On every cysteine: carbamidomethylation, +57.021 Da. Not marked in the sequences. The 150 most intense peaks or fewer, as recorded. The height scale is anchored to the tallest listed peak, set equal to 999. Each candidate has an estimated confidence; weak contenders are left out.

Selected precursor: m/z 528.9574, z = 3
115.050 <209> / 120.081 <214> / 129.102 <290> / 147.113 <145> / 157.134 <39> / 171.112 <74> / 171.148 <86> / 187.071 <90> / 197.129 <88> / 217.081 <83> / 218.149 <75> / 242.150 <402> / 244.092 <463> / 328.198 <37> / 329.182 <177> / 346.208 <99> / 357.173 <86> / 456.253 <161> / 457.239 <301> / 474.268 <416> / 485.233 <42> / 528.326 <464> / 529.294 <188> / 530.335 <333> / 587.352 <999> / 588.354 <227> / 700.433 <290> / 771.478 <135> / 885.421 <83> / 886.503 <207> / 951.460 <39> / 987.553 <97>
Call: GGEIQITDALLQQAK
Match confidence: 0.99
Could also be: none
Calculated mass: 1583.8519 Da | Precursor error: -1.0 ppm | Share of listed intensity explained: 77% | Bonds covered: 13 of 14 | Stretches of unproven order: none
Assignments: 115.050 [b2], 129.102 [y1-H2O], 147.113 [y1], 187.071 [GE internal], 217.081 [TD internal], 218.149 [y2], 242.150 [IQ internal], 244.092 [b3], 328.198 [y3-H2O], 329.182 [y3-NH3], 346.208 [y3], 357.173 [b4], 456.253 [y4-H2O], 457.239 [y4-NH3], 474.268 [y4], 485.233 [b5], 587.352 [y5], 588.354 [y5 M+1], 700.433 [y6], 771.478 [y7], 885.421 [b9], 886.503 [y8], 987.553 [y9]

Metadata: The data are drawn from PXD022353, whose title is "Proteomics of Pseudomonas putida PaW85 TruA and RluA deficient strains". Biological source: Pseudomonas putida KT2440. The sample: strain: PaW85 (KT2440 isogenic); material: whole cells; genotype: truA deletion; medium: M9 glucose + casamino acids; time: mid-log phase. Peptides were produced with trypsin as the protease. Spectra from LTQ Orbitrap XL.